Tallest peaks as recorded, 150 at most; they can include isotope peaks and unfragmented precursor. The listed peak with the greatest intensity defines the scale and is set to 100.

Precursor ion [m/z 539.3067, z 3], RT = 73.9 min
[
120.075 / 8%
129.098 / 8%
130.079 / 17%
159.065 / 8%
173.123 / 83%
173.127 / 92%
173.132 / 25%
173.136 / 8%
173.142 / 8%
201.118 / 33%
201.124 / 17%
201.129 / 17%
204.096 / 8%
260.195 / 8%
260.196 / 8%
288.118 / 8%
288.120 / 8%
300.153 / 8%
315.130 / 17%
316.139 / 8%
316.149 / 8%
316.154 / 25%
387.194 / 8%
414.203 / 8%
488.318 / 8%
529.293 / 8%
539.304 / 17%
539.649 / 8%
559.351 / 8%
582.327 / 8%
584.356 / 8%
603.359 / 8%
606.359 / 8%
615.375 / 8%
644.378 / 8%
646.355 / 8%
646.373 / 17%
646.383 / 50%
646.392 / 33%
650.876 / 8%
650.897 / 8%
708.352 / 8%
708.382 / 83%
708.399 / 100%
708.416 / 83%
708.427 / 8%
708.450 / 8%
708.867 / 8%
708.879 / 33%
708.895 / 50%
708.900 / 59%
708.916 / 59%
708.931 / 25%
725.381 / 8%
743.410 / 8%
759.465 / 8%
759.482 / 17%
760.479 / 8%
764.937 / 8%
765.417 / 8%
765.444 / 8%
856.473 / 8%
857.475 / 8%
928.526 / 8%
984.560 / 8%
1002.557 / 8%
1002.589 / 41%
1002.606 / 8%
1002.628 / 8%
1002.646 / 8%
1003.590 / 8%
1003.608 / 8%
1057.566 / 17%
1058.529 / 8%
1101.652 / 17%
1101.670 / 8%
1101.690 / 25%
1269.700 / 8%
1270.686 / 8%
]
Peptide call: SLDAQVDKISAEVLK
Confidence: confident, 99%
Modifications: none | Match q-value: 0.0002 | Protein: ATP synthase subunit b', chloroplastic (ATPF2, A8J785) | Position in protein: 186-200 | Order not fixed by the main ion series: D7-K8, E12-V13, L14-K15
Peak identities: [(173.127, "a2"), (201.124, "b2"), (260.196, "y2"), (288.120, "int(SAE)"), (315.130, "int(DAQ)"), (316.149, "b3"), (387.194, "b4"), (414.203, "int(DAQV)"), (488.318, "y4"), (539.304, "precursor+++"), (559.351, "y5"), (606.359, "y11-H2O++"), (646.373, "y6"), (650.876, "y12++"), (708.399, "y13++"), (759.465, "y7"), (764.937, "y14++"), (765.444, "y14++ isotope"), (984.560, "y9-H2O"), (1002.589, "y9"), (1057.566, "b10"), (1101.652, "y10")]

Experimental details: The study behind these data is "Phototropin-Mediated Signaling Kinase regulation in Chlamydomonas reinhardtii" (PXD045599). Organism of origin: Chlamydomonas reinhardtii. The digestion used trypsin. Mass spectrometer used: TripleTOF 5600.